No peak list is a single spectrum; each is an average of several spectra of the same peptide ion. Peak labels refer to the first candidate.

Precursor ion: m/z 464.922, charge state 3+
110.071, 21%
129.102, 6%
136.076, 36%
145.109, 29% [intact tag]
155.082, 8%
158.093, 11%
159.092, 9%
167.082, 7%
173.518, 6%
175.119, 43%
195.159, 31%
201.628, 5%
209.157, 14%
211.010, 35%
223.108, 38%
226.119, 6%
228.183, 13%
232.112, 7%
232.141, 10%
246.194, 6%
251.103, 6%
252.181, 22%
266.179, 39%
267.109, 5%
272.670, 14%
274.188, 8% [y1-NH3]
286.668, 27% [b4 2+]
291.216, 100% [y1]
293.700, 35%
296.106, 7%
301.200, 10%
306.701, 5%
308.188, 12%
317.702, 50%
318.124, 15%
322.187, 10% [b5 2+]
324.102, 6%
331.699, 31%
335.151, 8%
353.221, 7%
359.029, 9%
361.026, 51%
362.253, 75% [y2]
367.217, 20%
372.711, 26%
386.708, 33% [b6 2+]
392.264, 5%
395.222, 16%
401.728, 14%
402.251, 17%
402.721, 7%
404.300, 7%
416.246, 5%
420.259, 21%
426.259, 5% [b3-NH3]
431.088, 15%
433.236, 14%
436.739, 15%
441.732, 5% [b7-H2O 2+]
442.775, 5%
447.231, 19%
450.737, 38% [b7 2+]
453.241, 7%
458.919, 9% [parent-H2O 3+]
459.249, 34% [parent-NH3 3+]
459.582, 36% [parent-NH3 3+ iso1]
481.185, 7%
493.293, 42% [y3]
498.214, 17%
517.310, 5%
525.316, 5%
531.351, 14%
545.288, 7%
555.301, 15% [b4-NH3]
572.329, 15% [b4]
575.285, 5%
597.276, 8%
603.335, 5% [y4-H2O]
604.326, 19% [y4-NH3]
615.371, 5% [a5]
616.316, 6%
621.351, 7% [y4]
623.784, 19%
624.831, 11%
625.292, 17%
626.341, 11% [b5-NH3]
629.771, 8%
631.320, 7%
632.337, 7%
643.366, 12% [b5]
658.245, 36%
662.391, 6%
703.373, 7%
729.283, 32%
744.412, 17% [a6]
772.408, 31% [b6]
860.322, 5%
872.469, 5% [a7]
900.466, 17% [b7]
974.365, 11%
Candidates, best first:
- (itraq4)-ARAEAEQMAK(itraq4) (99%)
Modified residues: an iTRAQ 4-plex tag on the N-terminus and an iTRAQ 4-plex tag on K10; Elemental formula: C52[13C]6H101N17[15N]2O18S; Calculated mass: 1391.7435 Da; Matched intensity: 36%; Cleavages seen: 6 of 9; Residues whose order the peaks leave open: A1-E4

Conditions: The sample analysed here came from Plasmodium falciparum. Fragmentation type: HCD.